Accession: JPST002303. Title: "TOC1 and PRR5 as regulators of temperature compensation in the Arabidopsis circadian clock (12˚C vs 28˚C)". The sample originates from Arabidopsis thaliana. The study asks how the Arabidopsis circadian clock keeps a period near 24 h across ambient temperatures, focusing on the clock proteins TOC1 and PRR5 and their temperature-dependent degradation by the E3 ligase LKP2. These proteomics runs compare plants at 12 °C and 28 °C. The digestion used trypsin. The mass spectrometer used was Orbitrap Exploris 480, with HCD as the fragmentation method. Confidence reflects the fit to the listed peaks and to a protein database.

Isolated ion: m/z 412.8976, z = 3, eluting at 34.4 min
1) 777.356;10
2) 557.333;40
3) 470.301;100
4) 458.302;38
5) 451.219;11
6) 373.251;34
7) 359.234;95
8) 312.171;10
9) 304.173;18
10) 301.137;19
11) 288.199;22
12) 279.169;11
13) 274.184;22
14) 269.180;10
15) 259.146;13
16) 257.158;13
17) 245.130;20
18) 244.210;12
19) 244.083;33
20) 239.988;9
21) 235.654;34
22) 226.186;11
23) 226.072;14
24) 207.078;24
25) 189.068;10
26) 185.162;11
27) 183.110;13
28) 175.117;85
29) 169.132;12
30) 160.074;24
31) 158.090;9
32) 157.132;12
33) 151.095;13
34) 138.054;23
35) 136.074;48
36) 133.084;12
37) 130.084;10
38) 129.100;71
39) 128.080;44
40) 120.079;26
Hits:
1. AM[+15.9949]KFSVSPVVR	0.99
Mods: oxidation on M2; Formula: C55H93N15O15S; Monoisotopic mass: 1235.6696 Da; Mass error: +1.1 ppm; Share of listed intensity explained: 36%; Bonds covered: 5 of 10; Precursor neutral mass: 1235.671 Da; Order not fixed by the main ion series: A1-V6
Peak labels: y4 at 470.301, y1 at 175.117, y5 at 557.333, y3 at 373.251, y4^2+ at 235.654, imm F at 120.079, y2 at 274.184, y2-NH3 at 257.158, y5^2+ at 279.169, y1-NH3 at 158.090